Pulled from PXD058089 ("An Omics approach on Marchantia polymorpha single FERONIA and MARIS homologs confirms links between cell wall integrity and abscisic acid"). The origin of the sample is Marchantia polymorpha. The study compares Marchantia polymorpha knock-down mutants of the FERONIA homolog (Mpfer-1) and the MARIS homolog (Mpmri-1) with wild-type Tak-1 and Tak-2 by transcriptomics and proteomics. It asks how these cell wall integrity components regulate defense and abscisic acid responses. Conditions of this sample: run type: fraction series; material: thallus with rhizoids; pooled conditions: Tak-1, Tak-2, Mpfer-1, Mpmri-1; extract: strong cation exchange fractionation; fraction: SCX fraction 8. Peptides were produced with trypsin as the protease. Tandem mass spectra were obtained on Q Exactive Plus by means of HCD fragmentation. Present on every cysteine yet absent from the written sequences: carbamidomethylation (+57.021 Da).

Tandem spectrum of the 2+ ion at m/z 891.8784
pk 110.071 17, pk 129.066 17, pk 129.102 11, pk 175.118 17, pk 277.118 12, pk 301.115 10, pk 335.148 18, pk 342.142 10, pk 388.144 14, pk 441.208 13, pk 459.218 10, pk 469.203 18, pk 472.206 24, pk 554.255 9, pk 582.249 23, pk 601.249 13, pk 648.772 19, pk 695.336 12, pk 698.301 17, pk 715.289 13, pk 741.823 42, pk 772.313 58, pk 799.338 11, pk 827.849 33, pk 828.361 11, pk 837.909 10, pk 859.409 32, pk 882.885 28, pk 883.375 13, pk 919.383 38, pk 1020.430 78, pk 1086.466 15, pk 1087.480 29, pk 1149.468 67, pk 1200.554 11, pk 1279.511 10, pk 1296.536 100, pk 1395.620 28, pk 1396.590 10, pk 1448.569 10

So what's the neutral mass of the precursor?
The neutral mass is 1781.742 Da, from (m/z − 1.00728) × 2.

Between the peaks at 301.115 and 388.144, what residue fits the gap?
Spacing 87.029 -> serine (S), residue mass 87.032.

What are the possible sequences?
GAGN[Deamidated]SVFETFGNEHCR
Match confidence: 0.99

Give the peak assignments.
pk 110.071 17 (H immonium), pk 129.066 17 (b2), pk 129.102 11 (?), pk 175.118 17 (y1), pk 277.118 12 (internal FE), pk 301.115 10 (b4), pk 335.148 18 (y2), pk 342.142 10 (?), pk 388.144 14 (b5), pk 441.208 13 (?), pk 459.218 10 (?), pk 469.203 18 (b6-H2O), pk 472.206 24 (y3), pk 554.255 9 (?), pk 582.249 23 (?), pk 601.249 13 (y4), pk 648.772 19 (y10++), pk 695.336 12 (?), pk 698.301 17 (y11++), pk 715.289 13 (y5), pk 741.823 42 (y12++), pk 772.313 58 (y6), pk 799.338 11 (y13++), pk 827.849 33 (y14++), pk 828.361 11 (?), pk 837.909 10 (?), pk 859.409 32 (?), pk 882.885 28 (?), pk 883.375 13 (precursor-NH3++), pk 919.383 38 (y7), pk 1020.430 78 (y8), pk 1086.466 15 (?), pk 1087.480 29 (?), pk 1149.468 67 (y9), pk 1200.554 11 (?), pk 1279.511 10 (y10-NH3), pk 1296.536 100 (y10), pk 1395.620 28 (y11), pk 1396.590 10 (?), pk 1448.569 10 (?)

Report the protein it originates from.
Uncharacterized protein (Mp_3g13500, A0AAF6B0F5), residues 209 to 224; number of other genes with the same peptide: 5.

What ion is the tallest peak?
m/z 1296.536 = y10; the last 10 residues (FETFGNEHCR), charge 1+.

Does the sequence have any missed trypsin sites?
None present.